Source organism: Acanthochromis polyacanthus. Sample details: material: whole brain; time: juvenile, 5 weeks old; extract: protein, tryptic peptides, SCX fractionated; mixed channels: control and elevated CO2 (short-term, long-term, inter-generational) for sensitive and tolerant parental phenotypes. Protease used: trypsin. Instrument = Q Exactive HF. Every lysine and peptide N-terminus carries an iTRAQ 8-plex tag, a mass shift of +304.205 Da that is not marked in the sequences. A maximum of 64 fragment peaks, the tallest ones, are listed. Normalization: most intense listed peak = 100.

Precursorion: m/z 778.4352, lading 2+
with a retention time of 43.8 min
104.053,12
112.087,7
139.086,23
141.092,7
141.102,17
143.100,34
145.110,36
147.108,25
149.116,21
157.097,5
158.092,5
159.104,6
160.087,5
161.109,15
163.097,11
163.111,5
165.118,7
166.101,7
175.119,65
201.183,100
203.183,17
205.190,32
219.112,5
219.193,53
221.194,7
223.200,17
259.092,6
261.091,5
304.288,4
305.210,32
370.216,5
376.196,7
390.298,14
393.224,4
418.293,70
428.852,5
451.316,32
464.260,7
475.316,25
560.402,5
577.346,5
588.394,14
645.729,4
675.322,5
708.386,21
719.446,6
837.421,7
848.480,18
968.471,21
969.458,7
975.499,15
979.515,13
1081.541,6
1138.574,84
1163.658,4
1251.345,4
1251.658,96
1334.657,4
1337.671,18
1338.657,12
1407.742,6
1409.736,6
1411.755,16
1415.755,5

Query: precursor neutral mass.
The m/z less the proton mass (1.00728), all multiplied by 2, is 1554.856 Da.

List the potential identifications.
LGLMEMIAFAR
Match confidence: firm, 99%

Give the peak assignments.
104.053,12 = imm(M)
112.087,7 = imm(R-NH3)
139.086,23 = ?
141.092,7 = ?
141.102,17 = ?
143.100,34 = ?
145.110,36 = ?
147.108,25 = ?
149.116,21 = ?
157.097,5 = ?
158.092,5 = y1-NH3
159.104,6 = ?
160.087,5 = ?
161.109,15 = ?
163.097,11 = ?
163.111,5 = ?
165.118,7 = ?
166.101,7 = ?
175.119,65 = y1
201.183,100 = ?
203.183,17 = ?
205.190,32 = ?
219.112,5 = ?
219.193,53 = ?
221.194,7 = ?
223.200,17 = ?
259.092,6 = ?
261.091,5 = ?
304.288,4 = ?
305.210,32 = whole tag
370.216,5 = ?
376.196,7 = y3-NH3
390.298,14 = a1
393.224,4 = y3
418.293,70 = b1
428.852,5 = ?
451.316,32 = ?
464.260,7 = y4
475.316,25 = b2
560.402,5 = a3
577.346,5 = y5
588.394,14 = b3
645.729,4 = ?
675.322,5 = ?
708.386,21 = y6
719.446,6 = b4
837.421,7 = y7
848.480,18 = b5
968.471,21 = y8
969.458,7 = ?
975.499,15 = ?
979.515,13 = b6
1081.541,6 = y9
1138.574,84 = y10
1163.658,4 = b8
1251.345,4 = ?
1251.658,96 = ?
1334.657,4 = ?
1337.671,18 = ?
1338.657,12 = ?
1407.742,6 = ?
1409.736,6 = ?
1411.755,16 = ?
1415.755,5 = ?

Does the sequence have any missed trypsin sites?
It has none.

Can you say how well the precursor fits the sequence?
We calculate m/z 778.4357, so the error is -0.7 ppm.

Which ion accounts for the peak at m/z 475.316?
Ion: b2. m/z: 475.316. Corresponds to the first 2 residues (LG), charge 1+.